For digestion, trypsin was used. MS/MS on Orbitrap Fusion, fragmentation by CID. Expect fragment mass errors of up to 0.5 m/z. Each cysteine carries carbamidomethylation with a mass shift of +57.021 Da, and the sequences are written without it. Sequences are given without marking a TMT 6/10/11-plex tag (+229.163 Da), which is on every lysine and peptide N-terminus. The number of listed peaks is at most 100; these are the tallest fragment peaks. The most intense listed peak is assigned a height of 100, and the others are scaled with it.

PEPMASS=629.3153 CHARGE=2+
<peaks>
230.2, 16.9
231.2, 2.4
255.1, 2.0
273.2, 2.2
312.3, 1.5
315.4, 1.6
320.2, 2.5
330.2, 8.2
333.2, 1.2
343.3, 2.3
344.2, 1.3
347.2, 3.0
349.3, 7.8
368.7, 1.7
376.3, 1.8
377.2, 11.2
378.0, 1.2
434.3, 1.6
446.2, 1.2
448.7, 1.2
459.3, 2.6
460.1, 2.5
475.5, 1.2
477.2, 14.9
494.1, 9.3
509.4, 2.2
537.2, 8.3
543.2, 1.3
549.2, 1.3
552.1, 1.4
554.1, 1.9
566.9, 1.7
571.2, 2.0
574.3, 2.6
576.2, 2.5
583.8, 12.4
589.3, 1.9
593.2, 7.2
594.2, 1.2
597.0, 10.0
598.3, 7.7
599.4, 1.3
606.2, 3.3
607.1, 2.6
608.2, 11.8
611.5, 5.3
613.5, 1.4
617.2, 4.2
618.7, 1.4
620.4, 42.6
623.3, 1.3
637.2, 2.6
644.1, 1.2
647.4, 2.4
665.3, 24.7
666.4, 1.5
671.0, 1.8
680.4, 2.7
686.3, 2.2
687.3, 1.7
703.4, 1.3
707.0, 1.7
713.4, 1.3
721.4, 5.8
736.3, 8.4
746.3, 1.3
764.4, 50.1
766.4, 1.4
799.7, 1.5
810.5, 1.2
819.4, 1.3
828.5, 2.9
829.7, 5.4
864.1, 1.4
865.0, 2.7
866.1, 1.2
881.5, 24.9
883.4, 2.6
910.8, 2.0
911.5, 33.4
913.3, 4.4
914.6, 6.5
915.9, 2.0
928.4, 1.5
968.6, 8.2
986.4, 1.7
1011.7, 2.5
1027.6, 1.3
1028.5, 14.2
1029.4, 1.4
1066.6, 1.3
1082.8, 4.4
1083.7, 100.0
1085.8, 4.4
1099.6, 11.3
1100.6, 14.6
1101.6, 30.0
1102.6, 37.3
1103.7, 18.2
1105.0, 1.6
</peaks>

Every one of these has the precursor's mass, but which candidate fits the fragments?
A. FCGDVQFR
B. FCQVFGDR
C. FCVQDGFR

B, which is FCQVFGDR. Number of matched b and y ions: 8 for A, 12 for B and 7 for C.

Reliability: secure
Peaks accounted for: 273.2 y2-NH3, 330.2 y3-NH3, 347.2 y3, 349.3 a1, 377.2 b1, 477.2 y4-NH3, 494.1 y4, 509.4 a2, 537.2 b2, 593.2 y5, 594.2 y5 isotope, 620.4 precursor-H2O^2, 647.4 b3-H2O, 665.3 b3, 666.4 b3 isotope, 721.4 y6, 764.4 b4, 881.5 y7, 911.5 b5, 968.6 b6, 1083.7 b7